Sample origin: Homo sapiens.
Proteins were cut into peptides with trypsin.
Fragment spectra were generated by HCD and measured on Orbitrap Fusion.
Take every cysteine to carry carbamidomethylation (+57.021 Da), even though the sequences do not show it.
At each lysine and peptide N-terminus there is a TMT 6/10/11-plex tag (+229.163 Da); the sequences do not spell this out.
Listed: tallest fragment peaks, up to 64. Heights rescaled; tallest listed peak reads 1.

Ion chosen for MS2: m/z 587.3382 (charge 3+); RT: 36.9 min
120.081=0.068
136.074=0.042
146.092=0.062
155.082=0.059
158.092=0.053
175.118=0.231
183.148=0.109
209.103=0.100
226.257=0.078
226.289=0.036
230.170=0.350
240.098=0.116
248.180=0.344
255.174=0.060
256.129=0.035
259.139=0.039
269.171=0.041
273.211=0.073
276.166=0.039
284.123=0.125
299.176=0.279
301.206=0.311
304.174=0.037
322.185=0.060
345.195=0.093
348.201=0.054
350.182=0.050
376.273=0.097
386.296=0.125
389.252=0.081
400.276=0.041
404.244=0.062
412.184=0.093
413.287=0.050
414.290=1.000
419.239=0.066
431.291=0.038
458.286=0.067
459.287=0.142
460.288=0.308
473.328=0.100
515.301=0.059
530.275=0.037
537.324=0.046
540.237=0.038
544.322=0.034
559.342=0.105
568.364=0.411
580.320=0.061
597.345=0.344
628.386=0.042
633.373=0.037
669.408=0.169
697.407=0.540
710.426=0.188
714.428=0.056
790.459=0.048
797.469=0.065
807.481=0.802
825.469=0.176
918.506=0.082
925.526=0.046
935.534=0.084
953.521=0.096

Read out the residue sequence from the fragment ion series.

The precursor, m/z 587.3382 with charge state 3+, has neutral mass 1758.993 Da.

Reading the y ions from the C-terminus, with water plus a proton (19.018) as the start:
y1 175.118: +156.100 = R
y2 276.166: +101.048 = T
y3 389.252: +113.086 = L/I
y4 460.288: +71.036 = A
y5 597.345: +137.057 = H
y6 710.426: +113.081 = L/I
y7 807.481: +97.055 = P
y8 935.534: +128.053 = Q
Interval from the last y ion to the full peptide (MH+): 824.47 = an open gap

Here is the b series, read from the N-terminus and starting from a proton (1.007):
b1 301.206: +300.199 = A with the terminal +229.16
b2 414.290: +113.084 = L/I
b4 568.364: +154.074 = a gap that may be G + P (this step gives no order)
b5 697.407: +129.043 = E
b6 825.469: +128.062 = Q
b7 953.521: +128.052 = Q

Result: AL{154.074}EQQPLHALTR, incomplete where a mass is shown. Mass does not tell L from I, so L stands for either.

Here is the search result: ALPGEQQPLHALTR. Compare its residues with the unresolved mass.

PG weighs 154.074, for the gap of 154.074.
Its calculated mass is 1758.994 Da, and the precursor gives 1758.993.

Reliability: 99%
Fragment matches: int PG = 155.082, y1-NH3 = 158.092, y1 = 175.118, int HA = 209.103, tag ion = 230.170, y2-NH3 = 259.139, a1 = 273.211, y2 = 276.166, int PGE = 284.123, y5++ = 299.176, b1 = 301.206, int LHA = 322.185, int PLH = 348.201, a2 = 386.296, y3 = 389.252, y7++ = 404.244, int PGEQ = 412.184, b2 = 414.290, int PLHA = 419.239, y4 = 460.288, int PGEQQ = 540.237, b4 = 568.364, y5-NH3 = 580.320, y5 = 597.345, int PLHALT = 633.373, a5 = 669.408, b5 = 697.407, y6 = 710.426, y7-NH3 = 790.459, a6 = 797.469, y7 = 807.481, b6 = 825.469, y8-NH3 = 918.506, a7 = 925.526, y8 = 935.534, b7 = 953.521